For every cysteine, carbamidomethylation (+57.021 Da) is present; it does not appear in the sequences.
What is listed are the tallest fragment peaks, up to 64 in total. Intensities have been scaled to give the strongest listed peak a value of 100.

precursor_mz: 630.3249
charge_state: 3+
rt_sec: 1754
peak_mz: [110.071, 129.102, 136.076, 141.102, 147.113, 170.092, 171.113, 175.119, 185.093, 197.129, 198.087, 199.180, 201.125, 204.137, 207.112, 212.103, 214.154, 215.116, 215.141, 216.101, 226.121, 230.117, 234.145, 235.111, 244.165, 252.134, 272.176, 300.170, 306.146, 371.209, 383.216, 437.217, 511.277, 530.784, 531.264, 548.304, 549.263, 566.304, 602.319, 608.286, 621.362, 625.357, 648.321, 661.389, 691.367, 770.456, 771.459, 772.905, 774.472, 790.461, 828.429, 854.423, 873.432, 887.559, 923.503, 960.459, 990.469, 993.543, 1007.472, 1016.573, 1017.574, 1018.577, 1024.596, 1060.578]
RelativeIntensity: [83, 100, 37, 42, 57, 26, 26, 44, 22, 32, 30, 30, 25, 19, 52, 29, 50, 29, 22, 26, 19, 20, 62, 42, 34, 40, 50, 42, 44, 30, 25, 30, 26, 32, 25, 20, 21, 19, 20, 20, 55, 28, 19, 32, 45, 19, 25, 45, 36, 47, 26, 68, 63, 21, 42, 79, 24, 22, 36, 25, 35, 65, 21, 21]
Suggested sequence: GGTQYDQNHLILNTVSK with an M+1 precursor (0.90)
Modified residues: none
Theoretical neutral mass: 1886.9486 Da
Bond coverage: 8 of 16
Residues the ladder does not order: G1-T3, Y5-H9, N13-V15
Labelled peaks:
129.102,y1-H2O
110.071,immonium H
234.145,y2
147.113,y1
772.905,y13++
136.076,immonium Y
774.472,y7
661.389,y6
198.087,b3-H2O
625.357,y11-NH3++
216.101,b3
828.429,y14-NH3++
887.559,y8
548.304,y5

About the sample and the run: Sample from Bos taurus. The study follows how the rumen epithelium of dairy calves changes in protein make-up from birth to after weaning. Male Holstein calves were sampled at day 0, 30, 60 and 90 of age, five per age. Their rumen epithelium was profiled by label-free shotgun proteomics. Conditions of this sample: strain: Holstein; material: rumen epithelium. Enzymatic digestion was performed using trypsin. Spectra were acquired by HCD fragmentation; the instrument was Q Exactive HF.